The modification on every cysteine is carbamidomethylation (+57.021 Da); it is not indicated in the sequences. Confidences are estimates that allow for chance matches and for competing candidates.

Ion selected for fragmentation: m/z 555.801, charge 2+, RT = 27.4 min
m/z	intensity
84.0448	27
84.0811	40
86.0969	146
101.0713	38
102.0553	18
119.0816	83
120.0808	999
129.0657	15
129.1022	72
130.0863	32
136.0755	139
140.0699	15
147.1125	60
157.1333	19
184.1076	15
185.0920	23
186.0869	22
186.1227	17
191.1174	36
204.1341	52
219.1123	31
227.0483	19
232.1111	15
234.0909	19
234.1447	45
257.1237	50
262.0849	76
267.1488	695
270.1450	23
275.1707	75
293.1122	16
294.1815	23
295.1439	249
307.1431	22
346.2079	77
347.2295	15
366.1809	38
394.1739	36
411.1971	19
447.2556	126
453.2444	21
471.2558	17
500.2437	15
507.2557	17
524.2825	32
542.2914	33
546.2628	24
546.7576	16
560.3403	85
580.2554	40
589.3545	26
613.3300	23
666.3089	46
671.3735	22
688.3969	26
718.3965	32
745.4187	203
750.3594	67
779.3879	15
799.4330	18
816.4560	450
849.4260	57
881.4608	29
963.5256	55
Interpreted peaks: 147.1125 y1; 204.1341 y2; 275.1707 y3; 346.2079 y4; 447.2556 y5; 560.3403 y6; 688.3969 y7; 745.4187 y8; 816.4560 y9; 963.5256 y10; 295.1439 b2; 366.1809 b3; 129.1022 y1-H2O; 130.0863 y1-NH3; 186.1227 y2-H2O; 671.3735 y7-NH3; 799.4330 y9-NH3; 267.1488 a2; 129.0657 AG internal; 186.0869 GQ internal; 191.1174 FA-CO internal; 219.1123 FA internal; 257.1237 AGQ internal; 84.0448 imm(Q-NH3); 84.0811 imm(K-NH3); 86.0969 imm(L/I); 101.0713 imm(Q); 120.0808 imm(F)
Best hit: FFAGQITAAGK [very high, 99%]
Formula: C52H79N13O14; Calculated mass: 1109.5869 Da; Bond coverage: 10 of 10; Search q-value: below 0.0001; Protein: proton-translocating NAD(P)(+) transhydrogenase (NEZAVI_LOCUS11544, A0A9P0HIM6); Location: 193-203; Order not shown by the fragments: none
Probable co-eluting peptide: TCVGIWSCK, 2+, precursor 555.76. Ions: 262.0849 b2; 307.1431 y2; 394.1739 y3; 580.2554 y4; 750.3594 y6; 849.4260 y7

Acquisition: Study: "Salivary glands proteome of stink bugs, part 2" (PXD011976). This sample is of Nezara viridula origin. The peptides come from proteins digested with trypsin. The measurements were made on Q Exactive Plus.